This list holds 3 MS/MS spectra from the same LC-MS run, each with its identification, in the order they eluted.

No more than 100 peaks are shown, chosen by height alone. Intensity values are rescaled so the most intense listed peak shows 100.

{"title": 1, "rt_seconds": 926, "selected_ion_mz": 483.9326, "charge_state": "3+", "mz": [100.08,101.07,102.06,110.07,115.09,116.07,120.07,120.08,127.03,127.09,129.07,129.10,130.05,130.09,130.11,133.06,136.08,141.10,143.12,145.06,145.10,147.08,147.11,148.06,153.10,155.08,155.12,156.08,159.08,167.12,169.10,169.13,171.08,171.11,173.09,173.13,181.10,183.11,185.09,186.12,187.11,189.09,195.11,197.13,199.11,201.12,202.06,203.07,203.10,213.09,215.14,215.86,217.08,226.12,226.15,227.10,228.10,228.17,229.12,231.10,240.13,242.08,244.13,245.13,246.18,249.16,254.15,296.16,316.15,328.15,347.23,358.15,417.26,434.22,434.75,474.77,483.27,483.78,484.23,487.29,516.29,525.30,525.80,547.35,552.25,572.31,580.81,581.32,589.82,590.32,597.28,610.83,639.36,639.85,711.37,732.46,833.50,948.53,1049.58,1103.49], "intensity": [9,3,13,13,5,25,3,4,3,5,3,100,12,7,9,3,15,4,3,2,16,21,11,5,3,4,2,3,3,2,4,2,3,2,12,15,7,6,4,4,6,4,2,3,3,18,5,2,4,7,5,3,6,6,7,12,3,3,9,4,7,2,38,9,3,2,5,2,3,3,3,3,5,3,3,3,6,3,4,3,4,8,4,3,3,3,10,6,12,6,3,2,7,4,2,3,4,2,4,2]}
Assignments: Imm-E 102.06; y1-H2O 129.10; y1-NH3 130.09; y1-H2O 13C 130.11; a2 145.10; y1 147.11; b2-H2O 155.08; b2 173.09; y4-NH3 2+ 215.14; y2-H2O 228.17; y2 246.18; b3-H2O 254.15; y3 347.23; y8 2+ 417.26; y9 2+ 474.77; y10-H2O 2+ 516.29; y10 2+ 525.30; y10 2+ 13C 525.80; y5 547.35; y11-H2O 2+ 580.81; y11-H2O 2+ 13C 581.32; y11 2+ 589.82; y11 2+ 13C 590.32; y12 2+ 639.36; y7 732.46; y8 833.50; y9 948.53; y10 1049.58
Putative peptide: ATVETDTGKTVTVK
Chance of being right: 0.99
Modified residues: none; Theoretical neutral mass: 1448.7722 Da; Explained intensity: 39%

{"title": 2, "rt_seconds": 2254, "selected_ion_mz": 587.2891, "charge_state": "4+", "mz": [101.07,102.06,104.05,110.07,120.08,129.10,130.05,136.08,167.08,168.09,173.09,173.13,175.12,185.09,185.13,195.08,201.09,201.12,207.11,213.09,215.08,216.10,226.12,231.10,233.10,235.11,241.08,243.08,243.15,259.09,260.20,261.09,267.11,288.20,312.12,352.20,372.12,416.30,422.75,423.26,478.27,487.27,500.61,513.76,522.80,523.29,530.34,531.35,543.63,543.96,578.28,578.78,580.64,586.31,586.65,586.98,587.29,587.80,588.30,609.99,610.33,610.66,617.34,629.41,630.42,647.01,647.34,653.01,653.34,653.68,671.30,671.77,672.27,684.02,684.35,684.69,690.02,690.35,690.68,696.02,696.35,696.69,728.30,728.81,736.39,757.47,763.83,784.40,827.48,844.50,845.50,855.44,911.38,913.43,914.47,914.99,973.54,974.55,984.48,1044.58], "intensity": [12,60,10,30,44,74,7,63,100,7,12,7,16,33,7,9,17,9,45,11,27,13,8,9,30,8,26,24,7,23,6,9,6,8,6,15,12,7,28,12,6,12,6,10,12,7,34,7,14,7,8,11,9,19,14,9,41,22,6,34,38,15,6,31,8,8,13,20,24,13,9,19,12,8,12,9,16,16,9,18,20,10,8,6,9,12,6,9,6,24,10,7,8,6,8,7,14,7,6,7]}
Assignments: Imm-Q 101.07; a1 102.06; Imm-M 104.05; y1 175.12; a2 233.10; b2-H2O 243.08; b2 261.09; y2 288.20; b3-H2O 372.12; y3 416.30; y7 2+ 422.75; y7 2+ 13C 423.26; y8-H2O 2+ 478.27; y8 2+ 487.27; y13 3+ 500.61; y9 2+ 522.80; y9 2+ 13C 523.29; y4 530.34; y4 13C 531.35; y14 3+ 543.63; y14 3+ 13C 543.96; y16 3+ 609.99; y16 3+ 13C 610.33; y16 3+ 13C2 610.66; y5 629.41; y5 13C 630.42; y17 3+ 653.01; y17 3+ 13C 653.34; y17 3+ 13C2 653.68; y18 3+ 696.02; y18 3+ 13C 696.35; y18 3+ 13C2 696.69; y6 757.47; y7-NH3 827.48; y7 844.50; y7 13C 845.50; y8 973.54; y8 13C 974.55; y9 1044.58
Putative peptide: EMEEAQERADIAESQVNKLR
Chance of being right: 0.99
Modified residues: none; Theoretical neutral mass: 2345.1281 Da; Explained intensity: 39%

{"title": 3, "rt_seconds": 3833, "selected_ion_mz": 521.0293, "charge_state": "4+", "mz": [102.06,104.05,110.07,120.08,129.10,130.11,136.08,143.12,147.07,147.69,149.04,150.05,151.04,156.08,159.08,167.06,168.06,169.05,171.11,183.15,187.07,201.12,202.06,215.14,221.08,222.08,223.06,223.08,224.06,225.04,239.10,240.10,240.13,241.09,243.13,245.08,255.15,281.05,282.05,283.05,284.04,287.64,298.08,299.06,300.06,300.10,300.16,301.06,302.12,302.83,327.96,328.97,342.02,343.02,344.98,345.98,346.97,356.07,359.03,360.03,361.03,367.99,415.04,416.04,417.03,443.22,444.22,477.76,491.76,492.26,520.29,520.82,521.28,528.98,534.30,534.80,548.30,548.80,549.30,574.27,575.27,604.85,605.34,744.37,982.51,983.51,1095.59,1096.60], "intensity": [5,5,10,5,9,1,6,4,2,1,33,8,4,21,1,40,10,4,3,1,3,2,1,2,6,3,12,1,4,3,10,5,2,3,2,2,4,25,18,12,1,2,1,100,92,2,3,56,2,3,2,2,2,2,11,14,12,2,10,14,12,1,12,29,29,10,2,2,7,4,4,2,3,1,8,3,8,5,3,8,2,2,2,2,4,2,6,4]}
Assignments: Imm-E 102.06; Imm-M 104.05; Imm-H 110.07; Imm-F 120.08; y1 156.08; y2 255.15; y5 2+ 287.64; y4 443.22; y4 13C 444.22; b9 2+ 491.76; b9 2+ 13C 492.26; b10 2+ 548.30; b10 2+ 13C 548.80; b10 2+ 13C2 549.30; y5 574.27; y5 13C 575.27; b11 2+ 604.85; y7 744.37; b9 982.51; b9 13C 983.51; b10 1095.59; b10 13C 1096.60
Putative peptide: AKVIHDNFGIIEGLMSTVH
Chance of being right: 0.90
Modified residues: none; Theoretical neutral mass: 2080.0775 Da; Explained intensity: 15%

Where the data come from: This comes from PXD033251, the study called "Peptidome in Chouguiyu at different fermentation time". The biological material was derived from Siniperca chuatsi. Sample details: material: fermented fish (Chouguiyu); treatment: spontaneous fermentation; time: 8 days fermentation; extract: peptide extract (0.01 M HCl, ethanol deproteinised). There was no protease digestion in this experiment. Fragmentation by HCD; spectra measured on Q Exactive HF.